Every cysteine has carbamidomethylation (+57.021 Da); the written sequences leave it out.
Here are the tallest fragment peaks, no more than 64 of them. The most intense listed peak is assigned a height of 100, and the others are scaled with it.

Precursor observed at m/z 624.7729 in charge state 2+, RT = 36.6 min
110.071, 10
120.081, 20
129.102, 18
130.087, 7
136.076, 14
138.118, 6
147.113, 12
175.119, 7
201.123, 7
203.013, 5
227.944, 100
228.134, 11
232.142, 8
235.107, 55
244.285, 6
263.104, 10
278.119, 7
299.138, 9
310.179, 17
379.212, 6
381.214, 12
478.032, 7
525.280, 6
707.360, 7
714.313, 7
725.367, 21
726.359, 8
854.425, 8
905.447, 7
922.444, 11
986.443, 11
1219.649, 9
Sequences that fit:
  DFNM(+15.99)TGWAYK [almost certain, 99%]
Precursor mass error: +2.5 ppm
Explained intensity: 48%
Order not shown by the fragments: D1-F2, N3-M4, T5-W7
Assigned peaks:
y1 147.113
y2 310.179
y3 381.214
y6 725.367
y8 986.443
b2 263.104
y1-H2O 129.102
y1-NH3 130.087
y6-H2O 707.360
y8-CH4SO 922.444
a2 235.107
Imm-F 120.081
Imm-Y 136.076

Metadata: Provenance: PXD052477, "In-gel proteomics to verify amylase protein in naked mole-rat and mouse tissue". Species listed for the study: Mus musculus and Heterocephalus glaber. The sample: extract: in-gel tryptic digest. Protease for the digest: trypsin. Spectra were acquired by HCD fragmentation; the instrument was Orbitrap Exploris 480.